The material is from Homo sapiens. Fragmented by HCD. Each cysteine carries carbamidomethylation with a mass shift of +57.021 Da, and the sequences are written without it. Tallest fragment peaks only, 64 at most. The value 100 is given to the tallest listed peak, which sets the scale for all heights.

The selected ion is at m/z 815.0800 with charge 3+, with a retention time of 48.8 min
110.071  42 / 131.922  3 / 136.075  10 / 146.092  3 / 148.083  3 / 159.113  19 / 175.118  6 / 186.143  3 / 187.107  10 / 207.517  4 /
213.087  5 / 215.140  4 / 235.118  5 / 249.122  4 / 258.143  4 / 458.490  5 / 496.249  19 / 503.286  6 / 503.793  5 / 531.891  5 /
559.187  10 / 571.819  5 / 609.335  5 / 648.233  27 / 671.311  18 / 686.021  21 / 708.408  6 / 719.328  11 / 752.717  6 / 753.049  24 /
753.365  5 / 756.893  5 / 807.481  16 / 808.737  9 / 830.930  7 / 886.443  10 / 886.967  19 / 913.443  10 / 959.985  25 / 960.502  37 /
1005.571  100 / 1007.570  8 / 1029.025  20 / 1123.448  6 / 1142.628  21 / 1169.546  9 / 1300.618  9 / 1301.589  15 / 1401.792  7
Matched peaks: 1005.571 (y9), 110.071 (immonium H), 959.985 (y16(2+)), 1142.628 (y10), 159.113 (a2), 496.249 (y4), 671.311 (b6), 807.481 (y7), 719.328 (b12(2+)), 136.075 (immonium Y), 187.107 (b2), 913.443 (b8), 808.737 (p-H2O(3+)), 1300.618 (b11), 1169.546 (b10), 708.408 (y6), 503.286 (y9(2+)), 175.118 (y1), 756.893 (y13-NH3(2+)), 235.118 (internal HP), 571.819 (y10(2+)), 609.335 (y5), 258.143 (b3)
Candidate sequences:
* SVAEHFLEQQMHPTVVISAYR via the M+1 peak [fairly confident]
Elemental formula: C109H168N30O32S; Backbone bonds with an ion: 13 of 20; Protein match: T-complex protein 1 subunit gamma (CCT3, P49368); Residues: 107-127; Taxon: Homo sapiens; Stretches of unproven order: S1-V2, E4-H5, L7-E8, P13-T14, S18-Y20